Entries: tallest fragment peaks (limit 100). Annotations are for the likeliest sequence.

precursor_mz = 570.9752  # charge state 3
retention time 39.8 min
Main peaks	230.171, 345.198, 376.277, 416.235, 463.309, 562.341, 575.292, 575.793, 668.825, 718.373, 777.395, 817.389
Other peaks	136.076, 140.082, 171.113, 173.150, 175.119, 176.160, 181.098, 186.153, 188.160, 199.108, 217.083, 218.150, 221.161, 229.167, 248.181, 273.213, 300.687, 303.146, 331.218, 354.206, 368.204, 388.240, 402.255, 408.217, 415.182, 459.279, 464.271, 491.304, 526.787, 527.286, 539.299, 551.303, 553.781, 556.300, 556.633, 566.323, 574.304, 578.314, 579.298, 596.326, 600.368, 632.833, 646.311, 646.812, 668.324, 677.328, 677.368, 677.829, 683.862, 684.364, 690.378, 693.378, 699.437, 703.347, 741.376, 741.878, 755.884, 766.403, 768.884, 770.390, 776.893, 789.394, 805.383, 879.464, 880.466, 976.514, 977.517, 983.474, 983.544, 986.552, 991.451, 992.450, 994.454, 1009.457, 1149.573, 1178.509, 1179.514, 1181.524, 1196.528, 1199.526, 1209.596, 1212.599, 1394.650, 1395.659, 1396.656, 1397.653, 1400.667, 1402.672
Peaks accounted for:
y1 +K[TMT6plex] 376.277
y2 +D 491.304
y3 +A 562.341
y4 +D 677.368
y6 +TT 879.464
y7 +P 976.514
y10++ +AYR 683.862
b1 +[TMT6plex]-D 345.198
b2 +A 416.235
b3 +Y 579.298
b4++ +R 368.204
b8 1149.573
b8++ 575.292
b10++ +AD 668.324
b4-NH3 718.373
b5-NH3++ 408.217
a2 388.240
a3 551.303
internal PTTD 415.182
Imm-Y 136.076
cleaved tag 230.171
b8++ iso1 575.793
b10++ iso1 668.825
y10++ iso1 684.364
y6 iso1 880.466
y7 iso1 977.517
Plausible peptides:
- [TMT6plex]-DAYRPTTDADK[TMT6plex] (0.99)
PTMs: a TMT 6/10/11-plex tag on the N-terminus and a TMT 6/10/11-plex tag on K11
Chemical formula: C68[13C]8H121N17[15N]2O25
Calculated monoisotopic mass: 1709.8990 Da
Intensity explained: 53%
Bonds covered: 9 of 10
Organism: Mus musculus
Measured neutral mass: 1709.904 Da

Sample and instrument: The sample was prepared from Mus musculus. Recorded for this sample: material: spinal cord, Triton X-100 insoluble fraction; extract: 0.5% Triton X-100 insoluble fraction. Enzyme used for proteolysis: trypsin. Acquired on Orbitrap Fusion Lumos.